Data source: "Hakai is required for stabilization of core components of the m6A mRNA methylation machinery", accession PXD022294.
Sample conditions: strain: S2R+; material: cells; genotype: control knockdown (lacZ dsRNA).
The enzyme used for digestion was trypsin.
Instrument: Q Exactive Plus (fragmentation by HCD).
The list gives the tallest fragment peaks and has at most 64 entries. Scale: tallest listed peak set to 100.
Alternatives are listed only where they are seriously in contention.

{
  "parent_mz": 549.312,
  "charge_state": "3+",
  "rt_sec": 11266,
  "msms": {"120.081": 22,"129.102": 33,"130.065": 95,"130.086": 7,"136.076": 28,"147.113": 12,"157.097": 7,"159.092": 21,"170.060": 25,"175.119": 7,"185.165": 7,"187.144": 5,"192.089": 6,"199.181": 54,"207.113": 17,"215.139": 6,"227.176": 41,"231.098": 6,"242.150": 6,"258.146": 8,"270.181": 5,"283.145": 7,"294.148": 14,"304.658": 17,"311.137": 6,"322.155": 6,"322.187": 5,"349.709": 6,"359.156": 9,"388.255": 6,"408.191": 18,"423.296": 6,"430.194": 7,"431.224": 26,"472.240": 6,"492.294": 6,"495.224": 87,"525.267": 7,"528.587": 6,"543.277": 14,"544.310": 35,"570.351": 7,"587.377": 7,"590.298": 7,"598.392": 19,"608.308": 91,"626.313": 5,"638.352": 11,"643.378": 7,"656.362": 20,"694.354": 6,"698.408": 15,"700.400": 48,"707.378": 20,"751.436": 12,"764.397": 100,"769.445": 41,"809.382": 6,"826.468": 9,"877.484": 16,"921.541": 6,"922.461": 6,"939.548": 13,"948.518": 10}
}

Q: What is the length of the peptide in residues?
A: The peptide is 15 residues long.

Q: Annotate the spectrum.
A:
129.102  y1-H2O
130.086  y1-NH3
147.113  y1
157.097  int(GV)
187.144  int(LT-CO)
199.181  a2
215.139  int(LT)
227.176  b2
231.098  int(TE)
242.150  int(ALG)
270.181  int(LGV)
294.148  y2
304.658  y5^2
359.156  int(TEQ)
408.191  y3
423.296  b4-H2O
430.194  int(TEQA)
431.224  y4-CH4SO
472.240  int(LTEQ)
495.224  y4
544.310  y5-CH4SO
570.351  b5
590.298  y5-H2O
608.308  y5
643.378  y6-CH4SO
698.408  b6
700.400  y7-CH4SO
707.378  y6
751.436  b7-H2O
764.397  y7
769.445  b7
877.484  y8
921.541  b9-H2O
939.548  b9
948.518  y9

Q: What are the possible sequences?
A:
  LLLTEQALGVLSNM(ox)K 99%

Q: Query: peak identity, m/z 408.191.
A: Peak m/z 408.191 -> y3: the last 3 residues (NMK), charge 1+.

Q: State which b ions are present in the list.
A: b2, b5, b6, b7 and b9.